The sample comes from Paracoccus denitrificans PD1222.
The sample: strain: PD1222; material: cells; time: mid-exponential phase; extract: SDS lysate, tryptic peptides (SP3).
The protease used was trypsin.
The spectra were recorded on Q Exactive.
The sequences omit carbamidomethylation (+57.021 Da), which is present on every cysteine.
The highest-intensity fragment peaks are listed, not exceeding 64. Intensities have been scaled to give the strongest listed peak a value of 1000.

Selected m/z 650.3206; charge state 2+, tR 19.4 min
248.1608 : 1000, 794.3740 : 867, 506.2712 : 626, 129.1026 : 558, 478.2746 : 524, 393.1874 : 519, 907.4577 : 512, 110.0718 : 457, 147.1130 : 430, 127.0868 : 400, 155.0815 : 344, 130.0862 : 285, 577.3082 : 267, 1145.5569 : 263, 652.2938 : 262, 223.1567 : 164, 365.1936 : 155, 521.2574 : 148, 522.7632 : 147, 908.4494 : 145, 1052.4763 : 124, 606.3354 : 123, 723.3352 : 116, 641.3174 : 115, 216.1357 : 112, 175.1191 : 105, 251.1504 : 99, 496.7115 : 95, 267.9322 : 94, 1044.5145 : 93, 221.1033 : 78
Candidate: GPTHIAAMGTDTK
ID confidence: 99%
Mods: none | Elemental formula: C54H90N16O19S | Calculated mass: 1298.6289 Da | Bonds covered: 9 of 12 | Protein: Iminosuccinate reductase (bhcD, A1B8Z0) | Species: Paracoccus denitrificans | Neutral mass: 1298.627 Da | Order not shown by the fragments: G1-P2, G9-D11
Peak assignments:
y2 248.1608
y8 794.3740
b5 506.2712
y1-H2O 129.1026
a5 478.2746
b4 393.1874
y9 907.4577
H immonium 110.0718
y1 147.1130
a2 127.0868
b2 155.0815
y1-NH3 130.0862
b6 577.3082
y11 1145.5569
y6 652.2938
HI-CO internal 223.1567
a4 365.1936
y5 521.2574
y10^2+ 522.7632
b11 1052.4763
y7 723.3352
p-H2O^2+ 641.3174
HI internal 251.1504
y10 1044.5145